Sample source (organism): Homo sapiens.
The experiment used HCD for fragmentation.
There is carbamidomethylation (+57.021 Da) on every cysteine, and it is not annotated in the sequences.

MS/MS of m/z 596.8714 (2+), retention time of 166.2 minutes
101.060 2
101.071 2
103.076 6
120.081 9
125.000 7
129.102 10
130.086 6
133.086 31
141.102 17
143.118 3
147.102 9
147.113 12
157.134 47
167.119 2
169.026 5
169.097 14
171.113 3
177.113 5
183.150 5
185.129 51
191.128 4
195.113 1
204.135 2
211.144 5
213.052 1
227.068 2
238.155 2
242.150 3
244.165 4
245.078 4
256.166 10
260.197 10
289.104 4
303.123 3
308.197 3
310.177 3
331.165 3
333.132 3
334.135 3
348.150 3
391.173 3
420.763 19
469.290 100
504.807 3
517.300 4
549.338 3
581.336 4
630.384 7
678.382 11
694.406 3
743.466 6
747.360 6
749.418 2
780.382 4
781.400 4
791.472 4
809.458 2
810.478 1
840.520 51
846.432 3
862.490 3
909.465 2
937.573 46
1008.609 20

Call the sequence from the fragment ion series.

The neutral mass is 1191.728 Da for the 2+ precursor at m/z 596.8714.

Stepping through the y ions from the C-terminus, beginning from water plus a proton (19.018):
y1 147.113: +128.095 = K
y2 260.197: +113.084 = L/I
y4 517.300: +257.103 = maybe A + W, or C(+57.02) + P, or E + Q; order not shown
y5 630.384: +113.084 = L/I
y6 743.466: +113.082 = L/I
y7 840.520: +97.054 = P
y8 937.573: +97.053 = P
y9 1008.609: +71.036 = A
From the last y ion up to MH+: 184.13 = maybe A + L/I; order not shown

b-ion ladder, read starting at the N-terminus, from a single proton (1.007):
b2 185.129: +184.122 = maybe A + L/I; order not shown
b3 256.166: +71.037 = A

Combined: [184.122 Da]APPLL[257.103 Da]LK. These steps give only the mass of each gap. L stands for leucine or isoleucine, which have the same mass.

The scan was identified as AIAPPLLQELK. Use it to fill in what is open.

- AI: calculated 184.121, observed 184.122
- QE: calculated 257.101, observed 257.103
Peptide mass: 1191.723 Da (calculated).

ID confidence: 0.99
Matched peaks:
101.071  immonium Q
129.102  y1-H2O
130.086  y1-NH3
141.102  AP-CO internal
147.113  y1
157.134  a2
167.119  b2-H2O
169.097  AP internal
183.150  PL-CO internal
185.129  b2
195.113  PP internal
211.144  PL internal
238.155  b3-H2O
242.150  LQ internal
256.166  b3
260.197  y2
308.197  PPL internal
420.763  y7^2
469.290  y8^2
504.807  y9^2
517.300  y4
549.338  PPLLQ internal
630.384  y5
678.382  PPLLQE internal
743.466  y6
840.520  y7
937.573  y8
1008.609  y9